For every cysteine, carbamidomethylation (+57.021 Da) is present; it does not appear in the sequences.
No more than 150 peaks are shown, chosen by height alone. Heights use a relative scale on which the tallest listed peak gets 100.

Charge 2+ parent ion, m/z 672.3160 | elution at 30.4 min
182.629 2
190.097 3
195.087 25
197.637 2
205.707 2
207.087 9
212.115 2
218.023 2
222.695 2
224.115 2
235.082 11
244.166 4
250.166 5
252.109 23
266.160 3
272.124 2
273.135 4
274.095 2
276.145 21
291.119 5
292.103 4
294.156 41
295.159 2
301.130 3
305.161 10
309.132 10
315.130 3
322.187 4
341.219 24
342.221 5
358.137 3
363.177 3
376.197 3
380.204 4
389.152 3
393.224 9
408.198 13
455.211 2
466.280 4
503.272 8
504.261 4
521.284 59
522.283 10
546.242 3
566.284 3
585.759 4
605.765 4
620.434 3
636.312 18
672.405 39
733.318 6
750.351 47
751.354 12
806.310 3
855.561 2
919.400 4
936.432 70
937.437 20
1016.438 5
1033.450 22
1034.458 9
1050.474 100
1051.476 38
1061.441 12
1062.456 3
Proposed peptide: VGHNWNDQAFR
Confidence: 0.99
Mods: none; Molecular formula: C59H82N20O17; Theoretical neutral mass: 1342.6167 Da; Mass error: +0.6 ppm; Share of listed intensity explained: 77%; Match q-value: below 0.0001; Protein match: EF-hand domain-containing protein (LMXM_08_1120, E9AMI2); Position in protein: 34-44; Organism: Leishmania mexicana; Measured neutral mass: 1342.617 Da; Order not shown by the fragments: V1-H3, F10-R11
Assigned peaks: 1050.474 = y8, 936.432 = y7, 521.284 = y4, 750.351 = y6, 294.156 = b3, 1051.476 = y8 13C, 195.087 = internal GH, 252.109 = internal HN, 1033.450 = y8-NH3, 276.145 = b3-H2O, 937.437 = y7 13C, 636.312 = y5, 408.198 = b4, 751.354 = y6 13C, 522.283 = y4 13C, 305.161 = y2-NH3, 309.132 = internal GHN, 1034.458 = y8-NH3 13C, 393.224 = y3, 503.272 = y4-H2O, 504.261 = y4-NH3, 322.187 = y2, 273.135 = internal NW-CO, 919.400 = y7-NH3, 585.759 = y9-NH3^2, 380.204 = a4, 266.160 = a3, 358.137 = internal NDQ, 301.130 = internal NW, 376.197 = y3-NH3, 315.130 = internal DQA, 224.115 = internal HN-CO, 295.159 = b3 13C

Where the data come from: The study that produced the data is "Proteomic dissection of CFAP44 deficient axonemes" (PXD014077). Taxonomy: Leishmania mexicana MHOM/GT/2001/U1103. Conditions of this sample: strain: MHOM/GT/2001/U1103 Cas9 T7; material: flagellar skeletons (axonemes) of promastigotes; genotype: parental (Cas9 T7); extract: detergent- and salt-insoluble flagellar skeleton fraction. The protein sample was treated with trypsin for digestion. These are HCD spectra acquired on Q Exactive.